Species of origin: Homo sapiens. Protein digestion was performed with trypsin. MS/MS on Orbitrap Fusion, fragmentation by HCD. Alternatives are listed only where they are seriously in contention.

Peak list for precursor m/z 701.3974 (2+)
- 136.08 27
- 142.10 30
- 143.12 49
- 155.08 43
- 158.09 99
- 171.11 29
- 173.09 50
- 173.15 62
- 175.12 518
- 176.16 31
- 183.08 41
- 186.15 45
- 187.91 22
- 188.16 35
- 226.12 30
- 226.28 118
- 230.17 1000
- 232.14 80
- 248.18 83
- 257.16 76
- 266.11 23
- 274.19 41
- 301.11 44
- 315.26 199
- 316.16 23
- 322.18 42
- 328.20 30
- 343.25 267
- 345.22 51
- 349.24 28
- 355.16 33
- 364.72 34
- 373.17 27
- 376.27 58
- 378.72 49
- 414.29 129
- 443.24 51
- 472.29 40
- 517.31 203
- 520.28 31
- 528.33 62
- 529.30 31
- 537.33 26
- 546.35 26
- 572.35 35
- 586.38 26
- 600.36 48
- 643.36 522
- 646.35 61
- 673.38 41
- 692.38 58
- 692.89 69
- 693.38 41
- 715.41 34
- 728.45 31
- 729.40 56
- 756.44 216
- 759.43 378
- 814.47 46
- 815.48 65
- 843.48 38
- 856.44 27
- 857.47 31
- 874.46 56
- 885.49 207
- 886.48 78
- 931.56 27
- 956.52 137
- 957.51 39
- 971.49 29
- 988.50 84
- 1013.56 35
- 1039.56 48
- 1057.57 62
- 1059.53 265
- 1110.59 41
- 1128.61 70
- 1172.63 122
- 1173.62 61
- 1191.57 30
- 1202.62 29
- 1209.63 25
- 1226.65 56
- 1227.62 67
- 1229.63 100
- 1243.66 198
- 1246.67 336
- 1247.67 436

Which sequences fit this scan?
{"(tmt)-LANDIEATAVR": 0.99}

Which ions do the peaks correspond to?
  143.12 internal AV-CO
  155.08 internal AT-H2O
  158.09 y1-NH3
  171.11 internal AV
  173.09 internal AT
  175.12 y1
  230.17 intact tag
  257.16 y2-NH3
  274.19 y2
  301.11 internal AND
  315.26 a1
  328.20 y3-NH3
  343.25 b1
  345.22 y3
  373.17 internal EATA
  414.29 b2
  517.31 y5
  528.33 b3
  643.36 b4
  646.35 y6
  692.89 prec-NH3²⁺
  728.45 a5
  756.44 b5
  759.43 y7
  874.46 y8
  885.49 b6
  956.52 b7
  988.50 y9
  1039.56 b8-H2O
  1057.57 b8
  1059.53 y10
  1110.59 b9-H2O
  1128.61 b9

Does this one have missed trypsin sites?
Zero.